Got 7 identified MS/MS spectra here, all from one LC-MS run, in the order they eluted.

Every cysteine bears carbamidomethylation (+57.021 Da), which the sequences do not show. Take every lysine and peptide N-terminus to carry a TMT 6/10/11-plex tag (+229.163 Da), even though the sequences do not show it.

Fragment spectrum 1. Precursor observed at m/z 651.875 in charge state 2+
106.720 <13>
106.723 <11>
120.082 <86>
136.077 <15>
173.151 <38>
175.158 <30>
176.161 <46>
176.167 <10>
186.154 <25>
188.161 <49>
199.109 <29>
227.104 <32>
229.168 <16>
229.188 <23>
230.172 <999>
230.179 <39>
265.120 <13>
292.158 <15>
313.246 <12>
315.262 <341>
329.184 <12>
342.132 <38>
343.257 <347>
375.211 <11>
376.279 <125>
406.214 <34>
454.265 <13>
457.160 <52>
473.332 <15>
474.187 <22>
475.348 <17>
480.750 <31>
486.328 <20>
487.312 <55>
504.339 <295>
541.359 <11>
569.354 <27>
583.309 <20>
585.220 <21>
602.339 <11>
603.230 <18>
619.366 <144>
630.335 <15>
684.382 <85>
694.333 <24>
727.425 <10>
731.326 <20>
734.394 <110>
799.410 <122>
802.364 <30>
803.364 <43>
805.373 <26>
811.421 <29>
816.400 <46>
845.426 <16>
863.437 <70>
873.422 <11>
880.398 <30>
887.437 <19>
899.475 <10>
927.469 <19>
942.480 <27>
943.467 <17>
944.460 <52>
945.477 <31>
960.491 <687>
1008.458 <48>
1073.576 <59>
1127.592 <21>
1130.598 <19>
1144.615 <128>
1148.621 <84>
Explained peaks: 376.279 -> y(1) | 504.339 -> y(2) | 619.366 -> y(3) | 734.394 -> y(4) | 863.437 -> y(5) | 960.491 -> y(6) | 480.750 -> y(6)++ | 343.257 -> b(1) | 569.354 -> b(3) | 684.382 -> b(4) | 799.410 -> b(5) | 927.469 -> b(6) | 486.328 -> y(2)-H2O | 487.312 -> y(2)-NH3 | 602.339 -> y(3)-NH3 | 845.426 -> y(5)-H2O | 942.480 -> y(6)-H2O | 943.467 -> y(6)-NH3 | 315.262 -> a(1) | 541.359 -> a(3) | 899.475 -> a(6) | 199.109 -> int(PE-CO) | 227.104 -> int(PE) | 342.132 -> int(PED) | 457.160 -> int(PEDD) | 585.220 -> int(PEDDQ) | 230.172 -> cleaved tag
Candidates, best first:
- LPEDDQK 99%

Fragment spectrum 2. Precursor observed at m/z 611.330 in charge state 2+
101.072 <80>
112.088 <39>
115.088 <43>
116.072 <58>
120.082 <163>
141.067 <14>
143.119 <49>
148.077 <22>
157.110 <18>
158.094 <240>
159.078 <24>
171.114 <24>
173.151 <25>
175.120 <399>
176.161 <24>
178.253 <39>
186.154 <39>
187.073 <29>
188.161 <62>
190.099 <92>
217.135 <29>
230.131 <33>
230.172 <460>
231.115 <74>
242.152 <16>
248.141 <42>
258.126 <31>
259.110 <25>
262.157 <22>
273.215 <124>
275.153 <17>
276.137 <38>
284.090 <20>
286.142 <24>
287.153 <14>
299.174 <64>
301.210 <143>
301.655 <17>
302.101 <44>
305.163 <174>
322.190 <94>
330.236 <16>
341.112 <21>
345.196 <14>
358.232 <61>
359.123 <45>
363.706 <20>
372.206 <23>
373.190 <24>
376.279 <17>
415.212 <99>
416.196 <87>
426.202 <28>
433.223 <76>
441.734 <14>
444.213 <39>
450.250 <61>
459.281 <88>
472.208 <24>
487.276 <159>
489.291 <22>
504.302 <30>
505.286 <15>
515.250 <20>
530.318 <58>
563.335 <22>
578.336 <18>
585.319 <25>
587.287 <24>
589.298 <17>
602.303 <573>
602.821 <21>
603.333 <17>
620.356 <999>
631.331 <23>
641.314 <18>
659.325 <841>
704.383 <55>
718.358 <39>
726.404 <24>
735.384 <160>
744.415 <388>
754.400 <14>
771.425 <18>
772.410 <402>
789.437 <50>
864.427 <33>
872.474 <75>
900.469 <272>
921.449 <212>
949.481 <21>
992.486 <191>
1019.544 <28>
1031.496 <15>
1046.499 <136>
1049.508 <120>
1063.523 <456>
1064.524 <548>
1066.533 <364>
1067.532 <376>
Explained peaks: 175.120 -> y(1) | 322.190 -> y(2) | 450.250 -> y(3) | 563.335 -> y(4) | 620.356 -> y(5) | 735.384 -> y(6) | 864.427 -> y(7) | 921.449 -> y(8) | 301.210 -> b(1) | 358.232 -> b(2) | 487.276 -> b(3) | 602.303 -> b(4) | 659.325 -> b(5) | 772.410 -> b(6) | 900.469 -> b(7) | 157.110 -> y(1)-H2O | 158.094 -> y(1)-NH3 | 305.163 -> y(2)-NH3 | 433.223 -> y(3)-NH3 | 603.333 -> y(5)-NH3 | 718.358 -> y(6)-NH3 | 641.314 -> b(5)-H2O | 754.400 -> b(6)-H2O | 273.215 -> a(1) | 330.236 -> a(2) | 459.281 -> a(3) | 631.331 -> a(5) | 744.415 -> a(6) | 872.474 -> a(7) | 602.821 -> p-NH3++ | 143.119 -> int(GI-CO) | 159.078 -> int(GE-CO) | 171.114 -> int(GI) | 187.073 -> int(GE) | 242.152 -> int(IQ) | 248.141 -> int(QF-CO) | 276.137 -> int(QF) | 284.090 -> int(GED-H2O) | 286.142 -> int(DGI) | 299.174 -> int(GIQ) | 302.101 -> int(GED) | 359.123 -> int(GEDG) | 101.072 -> immonium Q | 112.088 -> immonium R-NH3 | 120.082 -> immonium F | 230.172 -> cleaved tag
Candidates, best first:
- AGEDGIQFR 99%

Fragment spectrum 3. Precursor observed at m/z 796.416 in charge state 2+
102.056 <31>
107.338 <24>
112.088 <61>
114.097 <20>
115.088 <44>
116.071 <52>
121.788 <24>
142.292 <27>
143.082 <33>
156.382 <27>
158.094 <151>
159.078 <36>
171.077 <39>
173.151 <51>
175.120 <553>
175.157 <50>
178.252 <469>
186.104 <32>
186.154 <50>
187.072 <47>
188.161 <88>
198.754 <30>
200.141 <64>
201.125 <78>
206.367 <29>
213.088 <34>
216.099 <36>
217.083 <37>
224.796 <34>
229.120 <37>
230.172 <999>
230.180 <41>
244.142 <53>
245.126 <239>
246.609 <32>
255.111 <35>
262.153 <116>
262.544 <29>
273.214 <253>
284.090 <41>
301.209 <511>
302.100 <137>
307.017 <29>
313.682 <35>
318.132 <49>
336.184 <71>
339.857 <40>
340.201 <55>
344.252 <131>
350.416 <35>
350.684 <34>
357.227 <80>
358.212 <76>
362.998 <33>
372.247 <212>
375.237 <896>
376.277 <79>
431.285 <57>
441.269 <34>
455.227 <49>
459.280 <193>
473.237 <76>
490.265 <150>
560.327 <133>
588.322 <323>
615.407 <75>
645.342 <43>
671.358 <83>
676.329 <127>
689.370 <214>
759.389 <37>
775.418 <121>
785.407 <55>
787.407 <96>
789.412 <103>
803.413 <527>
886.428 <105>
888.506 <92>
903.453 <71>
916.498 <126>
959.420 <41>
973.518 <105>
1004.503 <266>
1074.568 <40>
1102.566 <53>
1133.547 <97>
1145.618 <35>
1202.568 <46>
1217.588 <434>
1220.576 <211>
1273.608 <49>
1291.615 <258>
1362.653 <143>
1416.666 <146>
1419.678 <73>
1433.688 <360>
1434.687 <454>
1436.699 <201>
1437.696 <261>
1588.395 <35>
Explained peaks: 175.120 -> y(1) | 262.153 -> y(2) | 375.237 -> y(3) | 490.265 -> y(4) | 676.329 -> y(6) | 789.412 -> y(7) | 903.453 -> y(8) | 1004.503 -> y(9) | 1133.547 -> y(10) | 1220.576 -> y(11) | 1291.615 -> y(12) | 301.209 -> b(1) | 372.247 -> b(2) | 459.280 -> b(3) | 588.322 -> b(4) | 689.370 -> b(5) | 803.413 -> b(6) | 916.498 -> b(7) | 973.518 -> b(8) | 1102.566 -> b(9) | 1217.588 -> b(10) | 158.094 -> y(1)-NH3 | 244.142 -> y(2)-H2O | 245.126 -> y(2)-NH3 | 357.227 -> y(3)-H2O | 358.212 -> y(3)-NH3 | 473.237 -> y(4)-NH3 | 886.428 -> y(8)-NH3 | 1202.568 -> y(11)-H2O | 1273.608 -> y(12)-H2O | 441.269 -> b(3)-H2O | 671.358 -> b(5)-H2O | 785.407 -> b(6)-H2O | 273.214 -> a(1) | 344.252 -> a(2) | 431.285 -> a(3) | 560.327 -> a(4) | 775.418 -> a(6) | 888.506 -> a(7) | 1074.568 -> a(9) | 787.407 -> p-H2O++ | 159.078 -> int(AS) | 187.072 -> int(GE) | 201.125 -> int(LS) | 216.099 -> int(TN) | 217.083 -> int(SE) | 229.120 -> int(DL) | 284.090 -> int(GED-H2O) | 302.100 -> int(GED) | 318.132 -> int(SET) | 102.056 -> immonium E | 112.088 -> immonium R-NH3 | 230.172 -> cleaved tag
Candidates, best first:
- AASETNLGEDLSR 99%

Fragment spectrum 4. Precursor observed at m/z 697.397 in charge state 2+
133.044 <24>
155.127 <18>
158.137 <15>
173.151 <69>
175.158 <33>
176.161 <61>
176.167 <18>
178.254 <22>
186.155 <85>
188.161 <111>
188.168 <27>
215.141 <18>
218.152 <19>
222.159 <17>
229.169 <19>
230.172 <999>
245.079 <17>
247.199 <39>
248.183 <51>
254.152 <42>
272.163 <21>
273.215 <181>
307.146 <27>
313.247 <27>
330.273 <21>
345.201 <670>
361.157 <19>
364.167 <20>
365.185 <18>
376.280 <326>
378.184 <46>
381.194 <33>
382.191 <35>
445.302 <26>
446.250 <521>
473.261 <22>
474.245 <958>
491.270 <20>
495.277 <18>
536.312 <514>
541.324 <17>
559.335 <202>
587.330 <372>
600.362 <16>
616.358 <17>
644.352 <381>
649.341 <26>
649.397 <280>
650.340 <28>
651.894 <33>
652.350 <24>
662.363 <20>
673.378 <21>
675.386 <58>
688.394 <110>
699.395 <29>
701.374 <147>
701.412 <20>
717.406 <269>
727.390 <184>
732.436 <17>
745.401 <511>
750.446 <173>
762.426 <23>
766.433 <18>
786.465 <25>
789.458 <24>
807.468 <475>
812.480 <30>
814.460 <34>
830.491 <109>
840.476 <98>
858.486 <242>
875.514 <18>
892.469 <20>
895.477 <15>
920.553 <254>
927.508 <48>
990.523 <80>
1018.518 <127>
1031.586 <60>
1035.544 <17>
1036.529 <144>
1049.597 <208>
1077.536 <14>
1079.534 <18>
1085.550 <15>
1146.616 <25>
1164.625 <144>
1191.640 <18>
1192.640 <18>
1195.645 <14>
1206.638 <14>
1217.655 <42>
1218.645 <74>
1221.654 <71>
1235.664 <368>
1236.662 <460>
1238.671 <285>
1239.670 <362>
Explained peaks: 376.280 -> y(1) | 536.312 -> y(2) | 649.397 -> y(3) | 750.446 -> y(4) | 807.468 -> y(5) | 920.553 -> y(6) | 1049.597 -> y(7) | 345.201 -> b(1) | 474.245 -> b(2) | 587.330 -> b(3) | 644.352 -> b(4) | 745.401 -> b(5) | 858.486 -> b(6) | 1018.518 -> b(7) | 732.436 -> y(4)-H2O | 789.458 -> y(5)-H2O | 1031.586 -> y(7)-H2O | 727.390 -> b(5)-H2O | 840.476 -> b(6)-H2O | 446.250 -> a(2) | 559.335 -> a(3) | 616.358 -> a(4) | 717.406 -> a(5) | 830.491 -> a(6) | 990.523 -> a(7) | 688.394 -> p-H2O++ | 215.141 -> int(TL) | 254.152 -> int(LGT-H2O) | 272.163 -> int(LGT) | 133.044 -> immonium C(cam) | 230.172 -> cleaved tag
Candidates, best first:
- DELGTLCK 99%

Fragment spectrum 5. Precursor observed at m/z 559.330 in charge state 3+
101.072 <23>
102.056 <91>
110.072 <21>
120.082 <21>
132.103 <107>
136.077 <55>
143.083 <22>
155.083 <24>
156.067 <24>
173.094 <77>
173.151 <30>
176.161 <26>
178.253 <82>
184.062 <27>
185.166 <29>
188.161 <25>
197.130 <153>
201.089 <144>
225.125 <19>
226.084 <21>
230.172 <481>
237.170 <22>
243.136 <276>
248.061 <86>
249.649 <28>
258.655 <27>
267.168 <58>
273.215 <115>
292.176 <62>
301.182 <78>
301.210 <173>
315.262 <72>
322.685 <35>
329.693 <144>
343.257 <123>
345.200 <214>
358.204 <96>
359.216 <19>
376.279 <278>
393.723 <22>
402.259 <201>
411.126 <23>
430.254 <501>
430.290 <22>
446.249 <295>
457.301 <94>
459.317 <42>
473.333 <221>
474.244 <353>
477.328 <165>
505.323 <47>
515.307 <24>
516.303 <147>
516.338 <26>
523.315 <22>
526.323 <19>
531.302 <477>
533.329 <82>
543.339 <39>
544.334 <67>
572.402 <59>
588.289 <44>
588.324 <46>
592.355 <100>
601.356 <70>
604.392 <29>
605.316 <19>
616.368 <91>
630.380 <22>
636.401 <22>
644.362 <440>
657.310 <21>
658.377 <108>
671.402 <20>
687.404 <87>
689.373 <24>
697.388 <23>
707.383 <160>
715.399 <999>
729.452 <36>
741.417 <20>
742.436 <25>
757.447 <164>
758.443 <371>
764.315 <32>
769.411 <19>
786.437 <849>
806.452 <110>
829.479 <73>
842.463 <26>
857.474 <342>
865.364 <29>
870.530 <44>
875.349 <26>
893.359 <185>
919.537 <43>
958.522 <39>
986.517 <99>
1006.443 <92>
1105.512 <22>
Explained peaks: 376.279 -> y(1) | 477.328 -> y(2) | 592.355 -> y(3) | 707.383 -> y(4) | 806.452 -> y(5) | 919.537 -> y(6) | 301.210 -> b(1) | 402.259 -> b(2) | 516.303 -> b(3) | 644.362 -> b(4) | 757.447 -> b(5) | 870.530 -> b(6) | 459.317 -> y(2)-H2O | 689.373 -> y(4)-H2O | 273.215 -> a(1) | 616.368 -> a(4) | 729.452 -> a(5) | 101.072 -> immonium Q | 230.172 -> cleaved tag
Candidates, best first:
- ATNQILVDDTK 99%

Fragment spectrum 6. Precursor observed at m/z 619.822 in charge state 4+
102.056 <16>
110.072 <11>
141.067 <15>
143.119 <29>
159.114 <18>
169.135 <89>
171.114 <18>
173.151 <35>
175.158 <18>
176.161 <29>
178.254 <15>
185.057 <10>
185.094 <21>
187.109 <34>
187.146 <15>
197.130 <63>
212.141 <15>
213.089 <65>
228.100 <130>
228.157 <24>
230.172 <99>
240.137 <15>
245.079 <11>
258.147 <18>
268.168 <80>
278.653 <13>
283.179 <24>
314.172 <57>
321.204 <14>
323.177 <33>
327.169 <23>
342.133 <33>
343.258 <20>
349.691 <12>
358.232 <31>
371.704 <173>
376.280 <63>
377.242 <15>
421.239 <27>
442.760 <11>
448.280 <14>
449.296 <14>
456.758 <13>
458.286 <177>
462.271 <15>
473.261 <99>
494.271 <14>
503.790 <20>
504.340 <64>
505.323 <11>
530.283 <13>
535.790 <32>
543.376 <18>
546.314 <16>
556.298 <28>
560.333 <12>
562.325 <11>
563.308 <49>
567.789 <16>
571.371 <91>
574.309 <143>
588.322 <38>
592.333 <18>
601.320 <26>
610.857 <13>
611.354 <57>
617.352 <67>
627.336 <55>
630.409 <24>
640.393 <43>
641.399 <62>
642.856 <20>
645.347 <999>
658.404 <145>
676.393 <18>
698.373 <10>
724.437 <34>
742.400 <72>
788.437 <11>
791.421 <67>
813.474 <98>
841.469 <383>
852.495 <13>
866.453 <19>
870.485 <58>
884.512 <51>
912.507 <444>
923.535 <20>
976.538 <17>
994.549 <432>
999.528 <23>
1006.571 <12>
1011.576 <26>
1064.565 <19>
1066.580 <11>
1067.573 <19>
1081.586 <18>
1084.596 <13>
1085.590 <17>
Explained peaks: 376.280 -> y(1) | 504.340 -> y(2) | 641.399 -> y(3) | 321.204 -> y(3)++ | 788.437 -> y(4) | 494.271 -> y(6)++ | 567.789 -> y(7)++ | 343.258 -> b(1) | 458.286 -> b(2) | 571.371 -> b(3) | 658.404 -> b(4) | 870.485 -> b(6) | 999.528 -> b(7) | 724.437 -> y(4)-CH4SO | 852.495 -> y(5)-CH4SO | 923.535 -> y(6)-CH4SO | 462.271 -> y(6)-CH4SO++ | 535.790 -> y(7)-CH4SO++ | 640.393 -> b(4)-H2O | 543.376 -> a(3) | 630.409 -> a(4) | 102.056 -> immonium E | 110.072 -> immonium H | 230.172 -> cleaved tag
Candidates, best first:
- LDISPDEETLM[Oxidation]AQM[Oxidation]HQK 90%

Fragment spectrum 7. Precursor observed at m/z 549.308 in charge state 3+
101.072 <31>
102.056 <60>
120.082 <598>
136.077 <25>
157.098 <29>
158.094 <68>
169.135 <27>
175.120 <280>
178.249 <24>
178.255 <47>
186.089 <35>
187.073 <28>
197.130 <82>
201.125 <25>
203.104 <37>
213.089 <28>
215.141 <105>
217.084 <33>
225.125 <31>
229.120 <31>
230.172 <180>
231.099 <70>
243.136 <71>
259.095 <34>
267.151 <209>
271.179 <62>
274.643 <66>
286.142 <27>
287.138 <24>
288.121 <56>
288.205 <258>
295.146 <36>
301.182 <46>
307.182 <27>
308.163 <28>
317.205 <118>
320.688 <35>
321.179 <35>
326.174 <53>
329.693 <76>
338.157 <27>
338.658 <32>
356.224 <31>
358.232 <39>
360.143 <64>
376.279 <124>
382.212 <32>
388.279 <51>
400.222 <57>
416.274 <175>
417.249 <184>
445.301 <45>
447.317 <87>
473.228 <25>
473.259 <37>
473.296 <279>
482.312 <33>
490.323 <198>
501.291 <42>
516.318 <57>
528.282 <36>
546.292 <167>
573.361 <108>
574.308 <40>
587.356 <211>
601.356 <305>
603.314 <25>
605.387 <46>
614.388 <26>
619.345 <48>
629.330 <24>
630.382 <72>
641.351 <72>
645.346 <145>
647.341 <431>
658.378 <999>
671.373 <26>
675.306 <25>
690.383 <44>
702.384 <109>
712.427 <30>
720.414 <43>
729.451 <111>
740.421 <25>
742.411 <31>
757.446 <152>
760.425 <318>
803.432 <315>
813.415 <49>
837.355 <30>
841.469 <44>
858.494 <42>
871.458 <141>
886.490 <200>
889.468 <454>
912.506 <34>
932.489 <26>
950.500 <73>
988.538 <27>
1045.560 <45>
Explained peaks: 175.120 -> y(1) | 288.205 -> y(2) | 417.249 -> y(3) | 546.292 -> y(4) | 647.341 -> y(5) | 760.425 -> y(6) | 889.468 -> y(7) | 988.538 -> y(8) | 1045.560 -> y(9) | 317.205 -> b(1) | 416.274 -> b(2) | 473.296 -> b(3) | 601.356 -> b(4) | 658.378 -> b(5) | 757.446 -> b(6) | 886.490 -> b(7) | 158.094 -> y(1)-NH3 | 271.179 -> y(2)-NH3 | 400.222 -> y(3)-NH3 | 528.282 -> y(4)-H2O | 629.330 -> y(5)-H2O | 742.411 -> y(6)-H2O | 871.458 -> y(7)-H2O | 641.351 -> b(5)-NH3 | 740.421 -> b(6)-NH3 | 388.279 -> a(2) | 445.301 -> a(3) | 573.361 -> a(4) | 630.382 -> a(5) | 729.451 -> a(6) | 858.494 -> a(7) | 157.098 -> int(VG) | 186.089 -> int(GQ) | 197.130 -> int(LT-H2O) | 201.125 -> int(VE-CO) | 203.104 -> int(TE-CO) | 213.089 -> int(TE-H2O) | 215.141 -> int(LT) | 225.125 -> int(EL-H2O) | 229.120 -> int(VE) | 231.099 -> int(TE) | 243.136 -> int(EL) | 259.095 -> int(EE) | 286.142 -> int(GVE) | 360.143 -> int(TEE) | 473.228 -> int(ELTE) | 101.072 -> immonium Q | 102.056 -> immonium E | 230.172 -> cleaved tag
Candidates, best first:
- SVGQGVELTEELR 99%

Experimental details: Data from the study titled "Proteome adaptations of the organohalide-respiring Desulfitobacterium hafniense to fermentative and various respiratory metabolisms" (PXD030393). Sample from Desulfitobacterium hafniense DCB-2. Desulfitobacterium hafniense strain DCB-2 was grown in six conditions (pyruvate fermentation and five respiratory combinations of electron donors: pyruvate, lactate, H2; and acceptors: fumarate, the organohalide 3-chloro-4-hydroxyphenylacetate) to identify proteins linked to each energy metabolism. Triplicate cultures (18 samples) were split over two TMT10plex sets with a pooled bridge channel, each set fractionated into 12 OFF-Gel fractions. The sample: strain: DCB-2; material: cells; extract: OFF-Gel peptide fraction; fraction: 01. Enzyme: trypsin. Fragment spectra were generated by HCD and measured on Orbitrap Fusion Lumos.